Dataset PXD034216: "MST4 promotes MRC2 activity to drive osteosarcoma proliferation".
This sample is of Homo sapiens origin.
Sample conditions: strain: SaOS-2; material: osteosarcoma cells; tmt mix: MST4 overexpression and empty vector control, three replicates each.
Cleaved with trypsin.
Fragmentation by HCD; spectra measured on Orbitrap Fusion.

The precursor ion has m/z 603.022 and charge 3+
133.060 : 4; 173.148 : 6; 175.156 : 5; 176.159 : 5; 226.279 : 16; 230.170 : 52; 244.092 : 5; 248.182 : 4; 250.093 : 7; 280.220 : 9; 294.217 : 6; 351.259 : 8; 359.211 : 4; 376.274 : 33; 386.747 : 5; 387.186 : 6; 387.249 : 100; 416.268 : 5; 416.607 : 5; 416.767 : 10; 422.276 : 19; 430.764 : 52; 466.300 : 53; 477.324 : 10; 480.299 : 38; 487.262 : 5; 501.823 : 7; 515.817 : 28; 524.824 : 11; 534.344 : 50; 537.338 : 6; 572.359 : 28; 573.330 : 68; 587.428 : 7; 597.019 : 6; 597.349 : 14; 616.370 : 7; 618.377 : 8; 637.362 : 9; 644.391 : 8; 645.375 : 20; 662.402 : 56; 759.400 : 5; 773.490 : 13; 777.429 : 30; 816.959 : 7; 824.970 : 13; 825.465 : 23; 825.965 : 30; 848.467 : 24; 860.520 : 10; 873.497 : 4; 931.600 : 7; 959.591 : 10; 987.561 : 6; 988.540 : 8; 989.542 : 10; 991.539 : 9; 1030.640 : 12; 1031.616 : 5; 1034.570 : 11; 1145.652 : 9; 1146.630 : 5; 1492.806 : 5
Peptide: (+229.16)-K(+229.16)ADSVAN(+0.98)QGTK(+229.16) [99%]
Modified residues: a TMT 6/10/11-plex tag on the N-terminus, a TMT 6/10/11-plex tag on K1, deamidation on N7 and a TMT 6/10/11-plex tag on K11
Share of listed intensity explained: 64%
Protein: Ribosome-binding protein 1 (RRBP1, Q9P2E9)
Location: 549-559
Organism: Homo sapiens
Observed mass: 1806.044 Da
Order taken from the database: A2-D3
Interpreted peaks: 230.170 whole tag; 244.092 N(+0.98)Q internal; 294.217 b1(2+); 376.274 y1; 387.249 b3(2+); 430.764 b4(2+); 477.324 y2; 480.299 b5(2+); 515.817 b6(2+); 534.344 y3; 573.330 b7(2+); 587.428 b1; 597.019 prec-H2O(3+); 597.349 prec-NH3(3+); 637.362 b8(2+); 644.391 y4-H2O; 645.375 y4-NH3; 662.402 y4; 773.490 b3; 777.429 y5; 848.467 y6; 860.520 b4; 931.600 a5; 959.591 b5; 1034.570 y8; 1145.652 b7